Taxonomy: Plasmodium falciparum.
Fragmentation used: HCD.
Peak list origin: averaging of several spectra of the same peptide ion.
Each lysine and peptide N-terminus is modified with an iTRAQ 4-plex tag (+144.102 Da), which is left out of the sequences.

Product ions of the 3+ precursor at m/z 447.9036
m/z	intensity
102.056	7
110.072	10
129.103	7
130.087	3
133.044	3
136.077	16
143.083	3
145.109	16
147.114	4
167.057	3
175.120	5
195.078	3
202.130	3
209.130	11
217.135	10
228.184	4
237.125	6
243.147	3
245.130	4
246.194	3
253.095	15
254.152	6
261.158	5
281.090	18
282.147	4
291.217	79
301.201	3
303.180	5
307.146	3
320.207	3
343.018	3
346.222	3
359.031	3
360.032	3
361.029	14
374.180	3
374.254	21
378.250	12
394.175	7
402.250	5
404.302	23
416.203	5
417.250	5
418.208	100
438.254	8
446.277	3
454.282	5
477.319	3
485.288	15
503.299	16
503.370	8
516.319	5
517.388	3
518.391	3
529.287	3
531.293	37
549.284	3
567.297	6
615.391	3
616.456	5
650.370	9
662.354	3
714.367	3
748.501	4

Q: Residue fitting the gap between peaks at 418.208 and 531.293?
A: The gap equals 113.085 and corresponds to leucine or isoleucine (L/I), which has a residue mass of 113.084.

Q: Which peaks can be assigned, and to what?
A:
291.217 → y1 +K
438.254 → y2 +M[Oxidation]
567.297 → y3 +E
714.367 → y4 +F
202.130 → b1 +G
303.180 → b2 +T
418.208 → b3 +D
531.293 → b4 +I
374.254 → y2-CH4SO
549.284 → y3-H2O
650.370 → y4-CH4SO
503.299 → a4
102.056 → imm. E
145.109 → cleaved tag

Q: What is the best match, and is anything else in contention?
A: GTDIPFEM[Oxidation]K (prob. 99%)

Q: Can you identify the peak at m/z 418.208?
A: It is b3 at m/z 418.208: the first 3 residues (GTD), charge 1+.

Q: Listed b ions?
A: b1, b2, b3 and b4.

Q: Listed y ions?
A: y1, y2, y3 and y4.